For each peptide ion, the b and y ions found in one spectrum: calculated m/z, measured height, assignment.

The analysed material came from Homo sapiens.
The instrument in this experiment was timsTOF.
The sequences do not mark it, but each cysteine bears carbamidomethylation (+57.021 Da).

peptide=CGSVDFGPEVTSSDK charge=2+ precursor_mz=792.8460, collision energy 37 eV
305.091 0.833 b3
404.160 1.000 b4
436.204 0.293 y4
519.187 0.280 b5
537.251 0.427 y5
666.255 0.447 b6
765.362 0.400 y7
862.415 0.427 y8
919.437 0.307 y9
949.372 0.633 b9
1048.440 0.247 b10
1066.505 0.253 y10
1181.532 0.713 y11
1280.600 0.360 y12
1323.552 0.467 b13

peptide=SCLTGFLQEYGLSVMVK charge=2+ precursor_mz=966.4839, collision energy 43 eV
246.181 0.271 y2
248.070 0.490 b2
361.154 0.854 b3
377.222 0.814 y3
462.202 0.702 b4
476.290 0.636 y4
519.223 0.589 b5
563.322 0.457 y5
666.292 0.305 b6
676.406 0.623 y6
733.428 1.000 y7
779.376 0.537 b7
896.491 0.457 y8
907.434 0.324 b8
1025.534 0.510 y9
1036.477 0.245 b9
1153.592 0.470 y10
1199.540 0.331 b10
1256.562 0.219 b11
1266.676 0.920 y11
1369.646 0.391 b12
1470.766 0.344 y13
1571.814 0.271 y14
1684.898 0.225 y15

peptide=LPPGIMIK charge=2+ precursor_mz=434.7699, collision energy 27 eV
211.144 0.972 b2
260.197 0.500 y2
391.237 1.000 y3
561.343 0.667 y5
609.343 0.389 b6
658.396 0.285 y6
755.448 0.771 y7